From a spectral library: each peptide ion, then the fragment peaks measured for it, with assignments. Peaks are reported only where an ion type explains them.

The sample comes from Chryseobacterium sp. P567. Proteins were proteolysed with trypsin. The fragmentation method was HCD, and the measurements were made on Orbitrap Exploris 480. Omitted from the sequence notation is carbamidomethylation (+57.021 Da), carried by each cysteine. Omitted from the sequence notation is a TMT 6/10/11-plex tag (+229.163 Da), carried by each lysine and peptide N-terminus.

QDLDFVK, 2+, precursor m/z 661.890
120.081 6 imm(F)
230.170 86 tag ion
330.234 18 a1
344.146 3 int. DLD
358.229 30 b1
376.276 61 y1
473.256 79 b2
475.344 23 y2
558.344 4 a3
586.341 15 b3
622.412 78 y3
652.884 12 p-H2O²⁺
653.377 17 p-NH3²⁺
684.338 3 b4-NH3
701.366 100 b4
737.439 23 y4
820.438 8 a5
848.434 48 b5
850.523 42 y5
919.506 6 a6
947.502 35 b6
965.547 35 y6
Probability correct: 99%

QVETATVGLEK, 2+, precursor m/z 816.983
230.170 100 tag ion
330.234 25 a1
358.228 80 b1
376.275 49 y1
429.302 11 a2
457.297 33 b2
505.318 23 y2
558.344 8 a3
586.339 36 b3
618.402 10 y3
675.423 51 y4
687.386 23 b4
758.423 22 b5
774.491 17 y5
859.470 26 b6
875.538 20 y6
940.528 12 b7-H2O
946.575 14 y7
947.578 14 y7 isotope
958.538 14 b7
959.541 15 b7 isotope
1015.561 11 b8
1016.563 14 b8 isotope
1047.623 15 y8
1176.665 16 y9
1275.731 13 y10
Probability correct: 99%

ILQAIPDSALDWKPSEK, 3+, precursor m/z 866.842
230.170 79 tag ion
242.150 7 int. LQ
313.187 17 int. LQA
315.259 26 a1
343.254 43 b1
376.276 17 y1
456.339 26 b2
523.834 13 y5²⁺
544.345 9 int. WK
556.402 6 a3
584.396 38 b3
599.267 8 int. PDSALD
616.874 95 y6²⁺
655.434 66 b4
674.387 11 y7²⁺
689.403 100 y4
740.523 10 a5
768.517 80 b5
809.963 27 y10²⁺
860.836 7 p-H2O³⁺
916.003 52 y12²⁺
955.561 21 b13²⁺
972.548 9 y13²⁺
980.598 14 b7
1008.062 10 y14²⁺
1046.662 11 y5
1128.635 10 y16²⁺
1232.743 11 y6
1347.766 7 y7
1366.778 21 b11
1830.999 12 y12
Probability correct: 99%

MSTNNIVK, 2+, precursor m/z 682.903
230.170 100 tag ion
333.216 25 a1
361.211 40 b1
376.276 77 y1
420.248 6 a2
448.243 20 b2
475.344 50 y2
521.295 6 a3
549.291 13 b3
588.428 18 y3
635.337 4 a4
663.333 20 b4
673.897 20 p-H2O²⁺
674.389 50 p-NH3²⁺
702.470 15 y4
749.380 10 a5
777.375 57 b5
816.513 16 y5
862.464 21 a6
890.459 51 b6
917.560 18 y6
989.528 39 b7
1004.592 43 y7
Probability correct: 99%

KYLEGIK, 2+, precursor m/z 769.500
136.076 11 imm(Y)
230.170 100 tag ion
376.276 72 y1
546.381 36 y3
587.427 32 b1
675.421 18 y4
750.490 16 b2
788.505 13 y5
863.573 10 b3
951.570 28 y6
992.617 31 b4
1049.639 15 b5
1162.725 18 b6
Probability correct: 95%